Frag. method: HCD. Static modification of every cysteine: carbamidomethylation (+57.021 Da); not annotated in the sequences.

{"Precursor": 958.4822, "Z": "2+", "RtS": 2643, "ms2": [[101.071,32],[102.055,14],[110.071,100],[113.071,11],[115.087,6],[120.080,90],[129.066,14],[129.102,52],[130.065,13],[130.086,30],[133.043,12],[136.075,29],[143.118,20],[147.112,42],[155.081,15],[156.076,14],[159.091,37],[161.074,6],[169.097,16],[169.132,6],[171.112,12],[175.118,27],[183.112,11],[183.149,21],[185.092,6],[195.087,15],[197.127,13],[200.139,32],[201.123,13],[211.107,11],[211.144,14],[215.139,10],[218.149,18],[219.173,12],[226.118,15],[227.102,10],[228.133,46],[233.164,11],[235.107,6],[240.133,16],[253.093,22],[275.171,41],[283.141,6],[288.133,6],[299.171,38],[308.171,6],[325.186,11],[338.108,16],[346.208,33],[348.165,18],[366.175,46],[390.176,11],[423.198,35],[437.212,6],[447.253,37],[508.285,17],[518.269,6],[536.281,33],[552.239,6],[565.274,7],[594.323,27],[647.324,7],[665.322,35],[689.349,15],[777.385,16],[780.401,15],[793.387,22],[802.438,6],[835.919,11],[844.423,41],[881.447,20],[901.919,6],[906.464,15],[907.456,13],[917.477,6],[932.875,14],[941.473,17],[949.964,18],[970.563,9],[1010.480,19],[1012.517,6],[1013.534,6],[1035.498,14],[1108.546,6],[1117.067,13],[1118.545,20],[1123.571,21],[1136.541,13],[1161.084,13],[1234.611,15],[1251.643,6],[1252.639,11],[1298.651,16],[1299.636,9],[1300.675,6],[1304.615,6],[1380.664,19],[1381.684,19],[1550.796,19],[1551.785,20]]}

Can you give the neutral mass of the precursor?
1914.950 Da, which is the difference m/z − 1.00728 multiplied by 2.

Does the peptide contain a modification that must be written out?
No reportable modification.

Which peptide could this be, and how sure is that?
1. IDHGLEQLETWFTAGAK	0.99

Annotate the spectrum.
{"101.07": "immonium Q", "102.06": "immonium E", "110.07": "immonium H", "120.08": "immonium F", "129.07": "AG internal", "129.10": "y1-H2O", "130.09": "y1-NH3", "143.12": "GL-CO internal", "147.11": "y1", "159.09": "immonium W", "171.11": "GL internal", "195.09": "HG internal", "200.14": "y2-H2O", "201.12": "a2", "211.11": "b2-H2O", "218.15": "y2", "253.09": "DH internal", "275.17": "y3", "288.13": "TW internal", "308.17": "HGL internal", "346.21": "y4", "348.17": "b3-H2O", "366.18": "b3", "423.20": "b4", "437.21": "HGLE internal", "447.25": "y5", "508.29": "a5", "536.28": "b5", "594.32": "y6", "665.32": "b6", "780.40": "y7", "793.39": "b7", "835.92": "y15-NH3^2+", "844.42": "y15^2+", "881.45": "y8", "906.46": "b8", "949.96": "prec-NH3^2+", "1010.48": "y9", "1035.50": "b9", "1118.55": "b10-H2O", "1123.57": "y10", "1136.54": "b10", "1234.61": "y11-NH3", "1251.64": "y11", "1304.62": "b11-H2O", "1380.66": "y12", "1550.80": "y14"}

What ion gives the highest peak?
At m/z 110.071: immonium H, corresponding to the immonium ion of histidine.

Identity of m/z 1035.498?
The peak at m/z 1035.498 is assigned to b9, which represents the first 9 residues (IDHGLEQLE), charge 1+.

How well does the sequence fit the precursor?
The calculated m/z is 958.4811, so the error is +1.2 ppm.

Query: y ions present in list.
y1, y2, y3, y4, y5, y6, y7, y8, y9, y10, y11, y12, y14 and y15.